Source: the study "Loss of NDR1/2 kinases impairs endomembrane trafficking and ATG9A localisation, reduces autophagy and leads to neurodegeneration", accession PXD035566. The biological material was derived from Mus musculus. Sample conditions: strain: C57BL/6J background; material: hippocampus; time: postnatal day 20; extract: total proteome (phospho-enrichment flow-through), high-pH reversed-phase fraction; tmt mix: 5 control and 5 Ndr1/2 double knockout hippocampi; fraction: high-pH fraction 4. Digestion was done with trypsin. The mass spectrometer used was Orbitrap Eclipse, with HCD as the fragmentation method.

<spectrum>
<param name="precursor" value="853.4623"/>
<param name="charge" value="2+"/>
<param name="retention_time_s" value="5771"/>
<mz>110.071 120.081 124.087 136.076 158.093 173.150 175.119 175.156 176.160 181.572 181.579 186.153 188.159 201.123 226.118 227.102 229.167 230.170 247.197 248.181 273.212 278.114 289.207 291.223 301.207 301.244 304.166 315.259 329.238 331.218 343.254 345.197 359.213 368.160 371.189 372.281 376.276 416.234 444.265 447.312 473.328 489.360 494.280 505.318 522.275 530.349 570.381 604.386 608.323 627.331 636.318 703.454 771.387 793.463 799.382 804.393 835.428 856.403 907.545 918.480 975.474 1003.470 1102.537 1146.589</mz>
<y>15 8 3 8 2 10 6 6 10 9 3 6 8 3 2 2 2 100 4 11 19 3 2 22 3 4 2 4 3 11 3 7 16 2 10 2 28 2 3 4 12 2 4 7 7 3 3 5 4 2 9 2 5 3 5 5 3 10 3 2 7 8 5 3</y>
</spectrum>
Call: (tmt)-EYNYGFVVEK(tmt) (high)
Modifications: a TMT 6/10/11-plex tag on the N-terminus and a TMT 6/10/11-plex tag on K10; Molecular formula: C75[13C]8H122N14[15N]2O22; Calculated mass: 1704.9129 Da; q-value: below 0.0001; Protein match: Multivesicular body subunit 12A (Mvb12a, Q78HU3); Organism: Mus musculus
Fragment ions: 120.08 -> imm(F); 136.08 -> imm(Y); 230.17 -> cleaved tag; 304.17 -> internal-GFV; 331.22 -> a1; 359.21 -> b1; 368.16 -> internal-YGF; 376.28 -> y1; 494.28 -> a2; 505.32 -> y2; 522.28 -> b2; 604.39 -> y3; 608.32 -> a3; 636.32 -> b3; 703.45 -> y4; 771.39 -> a4; 799.38 -> b4; 856.40 -> b5; 907.55 -> y6; 975.47 -> a6; 1003.47 -> b6; 1102.54 -> b7